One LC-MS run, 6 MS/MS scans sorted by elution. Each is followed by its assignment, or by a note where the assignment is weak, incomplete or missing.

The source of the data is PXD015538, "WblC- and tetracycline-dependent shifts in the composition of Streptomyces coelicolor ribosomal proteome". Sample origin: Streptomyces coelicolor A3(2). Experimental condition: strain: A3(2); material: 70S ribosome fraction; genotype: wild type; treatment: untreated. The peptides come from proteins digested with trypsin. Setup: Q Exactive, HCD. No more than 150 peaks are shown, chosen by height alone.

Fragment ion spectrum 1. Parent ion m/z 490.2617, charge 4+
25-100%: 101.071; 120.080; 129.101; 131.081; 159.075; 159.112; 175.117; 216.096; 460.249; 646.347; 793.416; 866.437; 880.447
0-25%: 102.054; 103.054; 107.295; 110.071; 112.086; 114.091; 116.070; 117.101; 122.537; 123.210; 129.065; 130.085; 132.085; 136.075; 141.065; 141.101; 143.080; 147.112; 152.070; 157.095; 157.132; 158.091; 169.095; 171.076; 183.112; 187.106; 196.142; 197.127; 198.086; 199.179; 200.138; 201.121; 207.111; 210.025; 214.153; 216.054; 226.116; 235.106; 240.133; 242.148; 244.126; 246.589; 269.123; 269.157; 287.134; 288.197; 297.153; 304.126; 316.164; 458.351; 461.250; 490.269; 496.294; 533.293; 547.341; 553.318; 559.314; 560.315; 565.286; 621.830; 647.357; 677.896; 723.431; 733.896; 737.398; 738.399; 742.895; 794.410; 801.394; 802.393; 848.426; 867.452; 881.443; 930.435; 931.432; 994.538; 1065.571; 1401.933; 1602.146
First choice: SAGASVQLLAKEGTM(+15.99)AHLR isolated at M+2 95%
Peak assignments:
* 131.081 = a2
* 175.117 = y1
* 101.071 = Imm-Q
* 159.075 = b2
* 866.437 = y8-64
* 216.096 = b3
* 110.071 = Imm-H
* 737.398 = y7-64
* 801.394 = y7
* 930.435 = y8
* 198.086 = b3-18
* 1065.571 = y10-64
* 269.123 = b4-18
* 141.065 = b2-18
* 287.134 = b4
* 738.399 = y7-64 isotope
* 496.294 = y4
* 565.286 = y10^2
* 102.054 = Imm-E
* 621.830 = y11^2
* 288.197 = y2
* 994.538 = y9-64
* 802.393 = y7 isotope
* 931.432 = y8 isotope
* 132.085 = a2 isotope
* 733.896 = y13-17^2
* 112.086 = Imm-R-17
* 158.091 = y1-17

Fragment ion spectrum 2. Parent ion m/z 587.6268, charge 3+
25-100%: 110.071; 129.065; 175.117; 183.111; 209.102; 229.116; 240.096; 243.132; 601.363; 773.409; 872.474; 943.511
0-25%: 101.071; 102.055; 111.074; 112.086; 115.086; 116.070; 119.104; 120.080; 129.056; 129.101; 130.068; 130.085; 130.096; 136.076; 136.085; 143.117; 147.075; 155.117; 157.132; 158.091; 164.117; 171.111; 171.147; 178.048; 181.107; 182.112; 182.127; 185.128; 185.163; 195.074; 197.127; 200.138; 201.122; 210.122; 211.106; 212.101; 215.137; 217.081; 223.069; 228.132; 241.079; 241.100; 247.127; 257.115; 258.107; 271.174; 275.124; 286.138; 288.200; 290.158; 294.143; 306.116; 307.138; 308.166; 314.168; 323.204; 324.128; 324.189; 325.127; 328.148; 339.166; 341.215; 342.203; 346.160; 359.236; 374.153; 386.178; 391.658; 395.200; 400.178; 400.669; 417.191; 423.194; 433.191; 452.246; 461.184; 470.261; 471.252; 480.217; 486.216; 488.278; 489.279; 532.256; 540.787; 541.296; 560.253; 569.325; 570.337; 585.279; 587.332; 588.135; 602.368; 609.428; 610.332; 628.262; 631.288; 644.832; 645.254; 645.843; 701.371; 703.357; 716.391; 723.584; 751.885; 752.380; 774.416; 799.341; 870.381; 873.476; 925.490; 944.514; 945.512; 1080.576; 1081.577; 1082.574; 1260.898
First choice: EQVDAHHAVGDLEALR isolated at M+1 99%
Peak assignments:
* 110.071 = Imm-H
* 943.511 = y9
* 240.096 = b2-18
* 175.117 = y1
* 773.409 = y7
* 601.363 = y5
* 243.132 = int. LE
* 229.116 = int. DL
* 872.474 = y8
* 209.102 = int. AH
* 215.137 = int. LE-28
* 1080.576 = y10
* 944.514 = y9 isotope
* 102.055 = a1
* 359.236 = y3
* 201.122 = int. DL-28
* 774.416 = y7 isotope
* 200.138 = int. QV-28
* 488.278 = y4
* 181.107 = int. AH-28
* 873.476 = y8 isotope
* 1081.577 = y10 isotope
* 602.368 = y5 isotope
* 324.128 = int. DAH
* 228.132 = int. QV
* 158.091 = y1-17
* 275.124 = int. HH
* 751.885 = y14^2
* 423.194 = int. VDAH
* 540.787 = y10^2
* 247.127 = int. HH-28
* 716.391 = y6
* 143.117 = int. AV-28
* 258.107 = b2
* 339.166 = b3-18
* 799.341 = b7-18
* 111.074 = Imm-H isotope
* 241.100 = b2-18 isotope
* 1082.574 = y10 2nd isotope
* 346.160 = int. AHH
* 870.381 = b8-18
* 241.079 = b2-17
* 461.184 = int. DAHH
* 171.111 = int. AV
* 945.512 = y9 2nd isotope
* 400.178 = b7-18^2
* 489.279 = y4 isotope
* 286.138 = int. VDA
* 644.832 = y12^2
* 314.168 = int. LEA
* 271.174 = y2-17
* 157.132 = int. AL-28
* 400.669 = b7-17^2
* 185.128 = int. AL
* 471.252 = y4-17
* 101.071 = Imm-Q
* 288.200 = y2
* 308.166 = int. HAV
* 752.380 = y14^2 isotope
* 182.112 = int. AH-28 isotope
* 112.086 = Imm-R-17

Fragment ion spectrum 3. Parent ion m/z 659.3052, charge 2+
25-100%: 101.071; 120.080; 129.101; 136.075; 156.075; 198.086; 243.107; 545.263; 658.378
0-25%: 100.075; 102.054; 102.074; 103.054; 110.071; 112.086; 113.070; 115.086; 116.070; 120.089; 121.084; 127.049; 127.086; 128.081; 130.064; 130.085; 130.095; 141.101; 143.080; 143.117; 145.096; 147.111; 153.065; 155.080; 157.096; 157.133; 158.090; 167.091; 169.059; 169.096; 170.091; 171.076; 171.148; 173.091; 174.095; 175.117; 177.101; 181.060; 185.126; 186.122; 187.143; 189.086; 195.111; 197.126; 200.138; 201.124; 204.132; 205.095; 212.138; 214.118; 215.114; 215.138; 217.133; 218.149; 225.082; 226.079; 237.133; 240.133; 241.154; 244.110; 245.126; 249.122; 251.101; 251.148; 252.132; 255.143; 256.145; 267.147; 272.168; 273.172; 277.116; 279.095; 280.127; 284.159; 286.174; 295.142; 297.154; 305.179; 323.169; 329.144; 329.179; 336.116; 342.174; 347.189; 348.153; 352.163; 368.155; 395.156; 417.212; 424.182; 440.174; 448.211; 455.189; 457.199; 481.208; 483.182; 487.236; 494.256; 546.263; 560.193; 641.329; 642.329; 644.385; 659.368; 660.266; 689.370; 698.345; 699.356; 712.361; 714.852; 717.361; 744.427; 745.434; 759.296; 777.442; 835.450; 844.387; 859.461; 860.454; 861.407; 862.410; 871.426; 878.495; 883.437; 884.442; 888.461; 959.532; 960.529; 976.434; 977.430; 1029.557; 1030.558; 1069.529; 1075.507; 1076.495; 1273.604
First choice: (+57.02)-ANVDYGFFEAK 60%
Peak assignments:
* 120.080 = Imm-F
* 101.071 = a1
* 243.107 = b2
* 129.101 = y1-18
* 136.075 = Imm-Y
* 861.407 = y7
* 218.149 = y2
* 329.179 = y3-18
* 494.256 = y4
* 698.345 = y6
* 336.116 = int. DYG
* 277.116 = int. FE
* 976.434 = y8
* 147.111 = y1
* 251.101 = int. DY-28
* 130.085 = y1-17
* 186.122 = int. NV-28
* 347.189 = y3
* 977.430 = y8 isotope
* 342.174 = b3
* 1075.507 = y9
* 862.410 = y7 isotope
* 295.142 = int. FF
* 121.084 = Imm-F isotope
* 641.329 = y5
* 279.095 = int. DY
* 483.182 = int. DYGF
* 267.147 = int. FF-28
* 200.138 = y2-18
* 368.155 = int. YGF
* 226.079 = b2-17
* 205.095 = int. GF
* 440.174 = b4-17
* 102.054 = Imm-E
* 249.122 = int. FE-28
* 201.124 = y2-17
* 352.163 = int. GFF
* 214.118 = int. NV
* 481.208 = int. GFFE
* 329.144 = int. NVD
* 215.114 = a2
* 424.182 = int. FFE
* 348.153 = int. FEA
* 244.110 = b2 isotope
* 177.101 = int. GF-28
* 457.199 = b4
* 102.074 = a1 isotope
* 642.329 = y5 isotope
* 844.387 = y7-17

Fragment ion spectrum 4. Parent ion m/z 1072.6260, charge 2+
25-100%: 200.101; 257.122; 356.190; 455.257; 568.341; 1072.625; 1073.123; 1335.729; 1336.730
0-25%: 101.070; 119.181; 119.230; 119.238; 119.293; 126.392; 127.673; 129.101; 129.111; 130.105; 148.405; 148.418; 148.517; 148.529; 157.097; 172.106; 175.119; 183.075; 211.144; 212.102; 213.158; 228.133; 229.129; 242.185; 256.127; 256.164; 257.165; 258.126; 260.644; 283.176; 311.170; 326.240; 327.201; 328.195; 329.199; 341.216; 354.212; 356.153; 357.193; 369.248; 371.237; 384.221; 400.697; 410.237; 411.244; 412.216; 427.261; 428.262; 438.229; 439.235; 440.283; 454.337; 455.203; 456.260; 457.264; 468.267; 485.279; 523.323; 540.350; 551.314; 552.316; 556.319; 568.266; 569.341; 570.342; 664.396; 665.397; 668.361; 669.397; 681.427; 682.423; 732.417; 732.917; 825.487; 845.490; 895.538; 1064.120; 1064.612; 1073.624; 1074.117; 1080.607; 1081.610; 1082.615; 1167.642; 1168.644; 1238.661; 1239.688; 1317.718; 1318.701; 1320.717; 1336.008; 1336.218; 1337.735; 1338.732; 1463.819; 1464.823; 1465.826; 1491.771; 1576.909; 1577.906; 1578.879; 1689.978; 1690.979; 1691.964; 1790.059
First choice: (+57.02)-AAGVVLLKPASPGTGVIAGGPVR 75%
Peak assignments:
* 1335.729 = y15
* 455.257 = b5
* 356.190 = b4
* 1336.730 = y15 isotope
* 257.122 = b3
* 1073.123 = precursor^2 isotope
* 1072.625 = precursor^2
* 568.341 = b6
* 200.101 = b2
* 1073.624 = precursor^2 2nd isotope
* 328.195 = a4
* 1337.735 = y15 2nd isotope
* 129.101 = int. GV-28
* 1463.819 = y16
* 456.260 = b5 isotope
* 357.193 = b4 isotope
* 172.106 = a2
* 1080.607 = y12
* 1464.823 = y16 isotope
* 569.341 = b6 isotope
* 101.070 = a1
* 1081.610 = y12 isotope
* 681.427 = b7
* 427.261 = a5
* 1576.909 = y17
* 1167.642 = y13
* 732.417 = y16^2
* 732.917 = y16^2 isotope
* 256.164 = int. GVV
* 242.185 = int. LK
* 1577.906 = y17 isotope
* 1074.117 = precursor^2 3rd isotope
* 1465.826 = y16 2nd isotope
* 311.170 = int. GGPV
* 369.248 = int. GVVL
* 1238.661 = y14
* 329.199 = a4 isotope
* 258.126 = b3 isotope
* 213.158 = int. VL
* 668.361 = y15^2
* 175.119 = y1
* 556.319 = y6
* 256.127 = int. PAS
* 1318.701 = y15-17
* 229.129 = a3
* 845.490 = y18^2
* 1689.978 = y18
* 1064.120 = precursor-17^2
* 412.216 = int. PGTGV
* 428.262 = a5 isotope
* 1082.615 = y12 2nd isotope
* 669.397 = y7
* 1338.732 = y15 3rd isotope
* 485.279 = y5
* 384.221 = int. KPAS
* 1168.644 = y13 isotope
* 354.212 = y3-17
* 457.264 = b5 2nd isotope
* 326.240 = int. VLL
* 825.487 = y9
* 1064.612 = precursor-17^2 isotope
* 454.337 = int. VLLK
* 1317.718 = y15-18
* 212.102 = int. GGP
* 228.133 = int. AGV
* 257.165 = int. GVV isotope
* 341.216 = int. GVIA
* 129.111 = Imm-R
* 157.097 = int. GV
* 327.201 = int. AGVV
* 570.342 = b6 2nd isotope
* 371.237 = y3
* 130.105 = int. GV-28 isotope

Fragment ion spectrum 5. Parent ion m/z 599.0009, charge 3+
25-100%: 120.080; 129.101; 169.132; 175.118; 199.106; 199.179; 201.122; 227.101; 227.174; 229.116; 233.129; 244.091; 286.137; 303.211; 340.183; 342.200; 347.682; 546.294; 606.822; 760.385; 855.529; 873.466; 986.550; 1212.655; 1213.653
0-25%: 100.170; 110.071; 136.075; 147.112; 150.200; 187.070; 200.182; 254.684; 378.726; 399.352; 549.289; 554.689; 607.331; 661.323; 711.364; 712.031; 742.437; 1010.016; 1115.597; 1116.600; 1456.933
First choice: LLDLGAPEIIVN(+0.98)NEKR 98%
Peak assignments:
* 199.179 = a2
* 760.385 = y6
* 286.137 = int. DLG
* 175.118 = y1
* 227.101 = int. PE
* 201.122 = int. LD-28
* 873.466 = y7
* 340.183 = int. PEI
* 546.294 = y4
* 1212.655 = y10
* 199.106 = int. PE-28
* 229.116 = int. LD
* 227.174 = b2
* 986.550 = y8
* 244.091 = int. NE
* 342.200 = b3
* 1213.653 = y10 isotope
* 303.211 = y2
* 606.822 = y10^2
* 661.323 = y5
* 1115.597 = y9
* 200.182 = a2 isotope
* 1116.600 = y9 isotope
* 549.289 = y9-18^2

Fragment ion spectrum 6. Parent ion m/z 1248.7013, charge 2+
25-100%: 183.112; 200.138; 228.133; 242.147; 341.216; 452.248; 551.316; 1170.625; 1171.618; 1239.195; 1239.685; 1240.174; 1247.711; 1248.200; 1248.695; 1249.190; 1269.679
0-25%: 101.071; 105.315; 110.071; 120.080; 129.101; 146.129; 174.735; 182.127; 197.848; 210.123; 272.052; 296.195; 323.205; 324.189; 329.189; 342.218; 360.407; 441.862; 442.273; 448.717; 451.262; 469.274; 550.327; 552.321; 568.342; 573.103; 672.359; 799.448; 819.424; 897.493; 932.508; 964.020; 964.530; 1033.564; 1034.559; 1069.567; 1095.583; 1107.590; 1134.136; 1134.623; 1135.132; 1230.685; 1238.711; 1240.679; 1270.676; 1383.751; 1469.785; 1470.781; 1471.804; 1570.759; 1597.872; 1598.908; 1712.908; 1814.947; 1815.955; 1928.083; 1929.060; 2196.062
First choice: QVLQVITDKSIVHTLFTEIGPR isolated at M+2 99%
Peak assignments:
* 1239.195 = precursor-17^2
* 341.216 = b3
* 228.133 = b2
* 1170.625 = y10
* 200.138 = a2
* 242.147 = int. LQ
* 1269.679 = y11
* 551.316 = b5-17
* 452.248 = b4-17
* 1469.785 = y13
* 324.189 = b3-17
* 1470.781 = y13 isotope
* 442.273 = y4
* 1033.564 = y9
* 1270.676 = y11 isotope
* 568.342 = b5
* 469.274 = b4
* 1034.559 = y9 isotope
* 1597.872 = y14
* 932.508 = y8
* 101.071 = a1
* 210.123 = b2-18
* 819.424 = y7
* 329.189 = y3
* 1712.908 = y15
* 451.262 = b4-18
* 1238.711 = precursor-18^2
* 964.530 = y17^2 isotope
* 550.327 = b5-18
* 323.205 = b3-18
* 342.218 = b3 isotope
* 964.020 = y17^2
* 897.493 = b8
* 120.080 = Imm-F
* 552.321 = b5-17 isotope
* 1134.136 = y20^2
* 672.359 = y6
* 1095.583 = b10-17
* 110.071 = Imm-H
* 799.448 = y14^2